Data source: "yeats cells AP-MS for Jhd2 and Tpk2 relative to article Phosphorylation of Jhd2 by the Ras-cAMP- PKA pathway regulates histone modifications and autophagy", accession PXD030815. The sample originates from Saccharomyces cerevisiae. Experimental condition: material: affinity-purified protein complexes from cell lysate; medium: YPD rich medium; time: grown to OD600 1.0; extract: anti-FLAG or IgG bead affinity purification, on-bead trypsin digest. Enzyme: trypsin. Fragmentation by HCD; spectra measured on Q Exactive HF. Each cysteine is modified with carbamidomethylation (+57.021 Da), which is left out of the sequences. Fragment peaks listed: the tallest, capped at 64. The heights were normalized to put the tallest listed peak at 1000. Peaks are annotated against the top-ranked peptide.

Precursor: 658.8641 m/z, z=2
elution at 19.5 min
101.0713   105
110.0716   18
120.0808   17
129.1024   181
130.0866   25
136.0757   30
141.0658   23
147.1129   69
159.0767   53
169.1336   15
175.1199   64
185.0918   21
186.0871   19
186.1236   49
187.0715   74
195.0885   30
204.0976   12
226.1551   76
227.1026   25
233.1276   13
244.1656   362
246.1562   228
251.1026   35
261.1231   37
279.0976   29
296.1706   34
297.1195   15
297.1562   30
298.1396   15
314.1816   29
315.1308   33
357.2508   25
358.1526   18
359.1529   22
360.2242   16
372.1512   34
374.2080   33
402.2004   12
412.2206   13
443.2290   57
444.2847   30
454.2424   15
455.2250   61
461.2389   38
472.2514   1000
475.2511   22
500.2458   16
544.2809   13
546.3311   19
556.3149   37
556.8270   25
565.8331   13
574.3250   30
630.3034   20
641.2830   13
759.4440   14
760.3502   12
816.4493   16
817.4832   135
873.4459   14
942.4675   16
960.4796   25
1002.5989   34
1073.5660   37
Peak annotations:
147.11: y1 +K
244.17: y2 +P
357.25: y3 +L
444.28: y4 +S
817.48: y7 +PYI
1002.60: y9 +GK
565.83: y10++ +Q
187.07: b2 +GE
315.13: b3 +Q
372.15: b4 +G
500.25: b5 +K
873.45: b8 +PYI
960.48: b9 +S
1073.57: b10 +L
129.10: y1-H2O
130.09: y1-NH3
226.16: y2-H2O
556.83: y10-H2O++
297.12: b3-H2O
942.47: b9-H2O
159.08: a2
472.25: a5
314.18: internal QGK
374.21: internal PYI
461.24: internal PYIS
574.33: internal PYISL
101.07: imm Q
136.08: imm Y
Interpretation: GEQGKPYISLPK
Est. probability: 0.99
PTMs: none
Elemental formula: C60H97N15O18
Calculated mass: 1315.7136 Da
Precursor mass error: +0.0 ppm
Share of listed intensity explained: 70%
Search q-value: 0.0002
Protein match: Small ribosomal subunit protein eS4B (RPS4B, P0CX36)
Residues: 229-240
Observed mass: 1315.714 Da
Residues the ladder does not order: G1-E2, P6-I8